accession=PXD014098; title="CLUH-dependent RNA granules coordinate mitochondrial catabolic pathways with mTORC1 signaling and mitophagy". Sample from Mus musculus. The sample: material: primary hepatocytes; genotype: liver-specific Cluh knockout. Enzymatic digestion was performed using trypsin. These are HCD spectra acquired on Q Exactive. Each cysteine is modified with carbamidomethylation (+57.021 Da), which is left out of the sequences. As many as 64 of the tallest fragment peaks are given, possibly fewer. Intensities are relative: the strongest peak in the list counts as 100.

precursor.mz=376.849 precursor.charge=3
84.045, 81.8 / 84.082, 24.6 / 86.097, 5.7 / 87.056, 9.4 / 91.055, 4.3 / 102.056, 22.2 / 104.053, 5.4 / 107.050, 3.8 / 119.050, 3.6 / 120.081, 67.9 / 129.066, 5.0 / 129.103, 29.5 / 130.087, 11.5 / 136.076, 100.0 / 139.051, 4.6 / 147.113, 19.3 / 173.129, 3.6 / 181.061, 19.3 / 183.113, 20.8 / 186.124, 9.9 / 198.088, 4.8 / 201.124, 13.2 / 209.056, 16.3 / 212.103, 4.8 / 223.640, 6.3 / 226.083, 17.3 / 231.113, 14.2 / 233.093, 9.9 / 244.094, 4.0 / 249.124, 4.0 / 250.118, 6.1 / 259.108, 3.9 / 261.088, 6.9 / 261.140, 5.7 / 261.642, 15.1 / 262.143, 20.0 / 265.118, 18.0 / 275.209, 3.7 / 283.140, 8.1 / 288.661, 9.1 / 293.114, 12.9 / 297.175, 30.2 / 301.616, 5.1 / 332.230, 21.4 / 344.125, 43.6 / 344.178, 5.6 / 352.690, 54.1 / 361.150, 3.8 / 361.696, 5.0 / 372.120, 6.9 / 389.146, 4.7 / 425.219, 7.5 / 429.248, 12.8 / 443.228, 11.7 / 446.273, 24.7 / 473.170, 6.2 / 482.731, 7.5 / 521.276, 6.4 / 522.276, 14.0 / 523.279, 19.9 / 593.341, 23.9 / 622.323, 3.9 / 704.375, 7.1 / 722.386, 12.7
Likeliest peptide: ENYEFNGKK (almost certain)
Molecular formula: C50H73N13O17 | Matched intensity: 66% | Backbone bonds with an ion: 7 of 8 | From protein: Long-chain fatty acid transport protein 2 (Slc27a2, O35488) | Protein's organism: Mus musculus | Measured neutral mass: 1127.525 Da
Interpreted peaks: imm E-H2O = 84.045, imm K-NH3 = 84.082, imm N = 87.056, a1 = 102.056, imm F = 120.081, y1-H2O = 129.103, y1-NH3 = 130.087, imm Y = 136.076, y1 = 147.113, int. GK = 186.124, y4^2+ = 223.640, b2-H2O = 226.083, b2 = 244.094, int. YE-CO = 265.118, y2 = 275.209, y5-NH3^2+ = 288.661, int. YE = 293.114, y5^2+ = 297.175, y3 = 332.230, y6-H2O^2+ = 352.690, y6^2+ = 361.696, b3-H2O = 389.146, y4-NH3 = 429.248, y7^2+ = 443.228, y4 = 446.273, y5 = 593.341, y6-H2O = 704.375, y6 = 722.386